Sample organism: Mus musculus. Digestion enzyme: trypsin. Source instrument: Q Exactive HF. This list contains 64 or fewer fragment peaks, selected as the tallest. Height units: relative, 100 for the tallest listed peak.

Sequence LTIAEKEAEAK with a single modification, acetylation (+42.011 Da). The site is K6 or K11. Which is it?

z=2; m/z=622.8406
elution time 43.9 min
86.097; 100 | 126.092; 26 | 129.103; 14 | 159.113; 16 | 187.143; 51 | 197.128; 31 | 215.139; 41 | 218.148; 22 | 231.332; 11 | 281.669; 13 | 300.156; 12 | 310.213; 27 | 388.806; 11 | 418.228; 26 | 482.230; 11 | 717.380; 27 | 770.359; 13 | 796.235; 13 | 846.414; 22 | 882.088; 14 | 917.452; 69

The observation of y2 at 218.148 and y4 at 418.228 is consistent with K6 and inconsistent with K11. The modification is assigned to K6: LTIAEK[+42.0106]EAEAK.

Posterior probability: 99%
Fragment assignments: 86.097 imm(L/I); 126.092 imm(K(ac)-NH3); 129.103 y1-H2O; 187.143 a2; 197.128 b2-H2O; 215.139 b2; 218.148 y2; 300.156 int. EK[+42.0106]; 310.213 b3-H2O; 418.228 y4; 717.380 y6; 846.414 y7; 917.452 y8